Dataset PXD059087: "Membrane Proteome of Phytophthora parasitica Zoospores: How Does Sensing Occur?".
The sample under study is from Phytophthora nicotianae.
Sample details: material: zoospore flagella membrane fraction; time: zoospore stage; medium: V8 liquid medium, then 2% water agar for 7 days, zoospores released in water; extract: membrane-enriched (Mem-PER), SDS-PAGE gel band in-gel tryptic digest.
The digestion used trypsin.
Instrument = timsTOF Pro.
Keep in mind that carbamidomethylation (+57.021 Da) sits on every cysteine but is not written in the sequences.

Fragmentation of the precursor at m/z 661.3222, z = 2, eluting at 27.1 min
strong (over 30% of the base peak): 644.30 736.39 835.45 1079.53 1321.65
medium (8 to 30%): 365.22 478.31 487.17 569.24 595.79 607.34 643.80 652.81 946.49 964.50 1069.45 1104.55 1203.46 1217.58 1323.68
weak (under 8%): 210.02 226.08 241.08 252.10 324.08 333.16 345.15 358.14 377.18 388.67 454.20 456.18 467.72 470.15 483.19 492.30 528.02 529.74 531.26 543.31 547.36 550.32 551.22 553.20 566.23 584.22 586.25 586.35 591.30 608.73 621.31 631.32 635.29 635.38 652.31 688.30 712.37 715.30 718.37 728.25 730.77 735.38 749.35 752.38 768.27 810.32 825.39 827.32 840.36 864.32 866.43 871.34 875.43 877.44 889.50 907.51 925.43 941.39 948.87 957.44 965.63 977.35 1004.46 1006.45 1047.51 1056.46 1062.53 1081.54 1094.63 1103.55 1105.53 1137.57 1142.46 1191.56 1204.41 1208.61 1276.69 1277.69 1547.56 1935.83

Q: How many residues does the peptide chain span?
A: It contains 11 residues.

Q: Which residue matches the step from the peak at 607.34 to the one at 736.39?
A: Measured gap 129.05 versus residue mass 129.04: a match to glutamate (E).

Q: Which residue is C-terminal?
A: K, lysine.

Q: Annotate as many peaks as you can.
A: {"365.22": "y3", "478.31": "y4", "607.34": "y5", "736.39": "y6", "835.45": "y7", "964.50": "y8", "1079.53": "y9", "358.14": "b3", "487.17": "b4", "586.25": "b5", "718.37": "y6-H2O", "946.49": "y8-H2O", "531.26": "y9-H2O^2", "595.79": "y10-NH3^2", "226.08": "b2-NH3", "470.15": "b4-NH3", "827.32": "b7-NH3", "652.31": "precursor-H2O^2", "652.81": "precursor-NH3^2"}

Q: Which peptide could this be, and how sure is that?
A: NQDEVEEIFAK 0.99

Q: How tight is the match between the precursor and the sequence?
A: The calculated m/z comes out at 661.3172, for an error of +7.6 ppm.

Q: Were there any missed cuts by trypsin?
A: Zero missed sites.